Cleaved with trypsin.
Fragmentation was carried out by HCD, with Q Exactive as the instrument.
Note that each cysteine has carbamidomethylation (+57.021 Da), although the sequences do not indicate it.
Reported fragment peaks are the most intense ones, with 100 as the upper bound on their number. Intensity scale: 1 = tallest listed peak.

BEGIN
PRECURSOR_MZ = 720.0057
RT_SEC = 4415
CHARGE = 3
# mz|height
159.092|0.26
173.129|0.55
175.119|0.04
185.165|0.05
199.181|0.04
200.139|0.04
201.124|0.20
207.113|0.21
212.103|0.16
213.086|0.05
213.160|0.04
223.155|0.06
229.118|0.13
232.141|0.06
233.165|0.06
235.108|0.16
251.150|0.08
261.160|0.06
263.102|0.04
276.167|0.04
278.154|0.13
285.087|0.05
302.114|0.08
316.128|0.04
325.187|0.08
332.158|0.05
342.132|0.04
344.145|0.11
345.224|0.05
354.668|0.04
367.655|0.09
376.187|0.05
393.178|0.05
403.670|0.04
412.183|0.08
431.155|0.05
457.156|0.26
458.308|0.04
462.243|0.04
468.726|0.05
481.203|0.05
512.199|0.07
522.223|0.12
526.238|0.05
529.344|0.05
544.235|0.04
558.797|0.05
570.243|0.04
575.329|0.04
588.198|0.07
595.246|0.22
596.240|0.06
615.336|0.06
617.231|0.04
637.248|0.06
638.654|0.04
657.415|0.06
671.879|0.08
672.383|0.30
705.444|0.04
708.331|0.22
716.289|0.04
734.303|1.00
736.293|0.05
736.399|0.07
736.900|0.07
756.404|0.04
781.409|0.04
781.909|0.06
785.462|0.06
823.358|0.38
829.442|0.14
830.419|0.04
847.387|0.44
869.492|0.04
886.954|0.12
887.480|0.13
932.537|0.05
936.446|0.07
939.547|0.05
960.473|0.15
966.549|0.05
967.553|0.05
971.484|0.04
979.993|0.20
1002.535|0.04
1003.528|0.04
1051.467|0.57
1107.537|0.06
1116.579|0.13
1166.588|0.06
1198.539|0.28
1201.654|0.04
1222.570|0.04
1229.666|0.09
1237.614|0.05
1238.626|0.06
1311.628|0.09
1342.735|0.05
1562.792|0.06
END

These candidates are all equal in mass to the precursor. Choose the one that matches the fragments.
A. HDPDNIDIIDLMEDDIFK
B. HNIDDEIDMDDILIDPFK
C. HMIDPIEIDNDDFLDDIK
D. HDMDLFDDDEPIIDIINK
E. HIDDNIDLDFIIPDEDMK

The answer is E.

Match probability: 0.99
Assigned peaks:
mz,ion
278.154,y2
393.178,y3
522.223,y4
637.248,y5
734.303,y6
367.655,y6^2+
847.387,y7
960.473,y8
1107.537,y9
1222.570,y10
251.150,b2
481.203,b4
595.246,b5
708.331,b6
354.668,b6^2+
823.358,b7
412.183,b7^2+
936.446,b8
468.726,b8^2+
1051.467,b9
526.238,b9^2+
1198.539,b10
1311.628,b11
716.289,y6-H2O
403.670,b7-NH3^2+
223.155,a2
201.124,internal-ID-CO
213.086,internal-PD
229.118,internal-ID
233.165,internal-FI-CO
235.108,internal-DF-CO
261.160,internal-FI
263.102,internal-DF
342.132,internal-PDE
344.145,internal-IDD
376.187,internal-LDF
457.156,internal-PDED
588.198,internal-PDEDM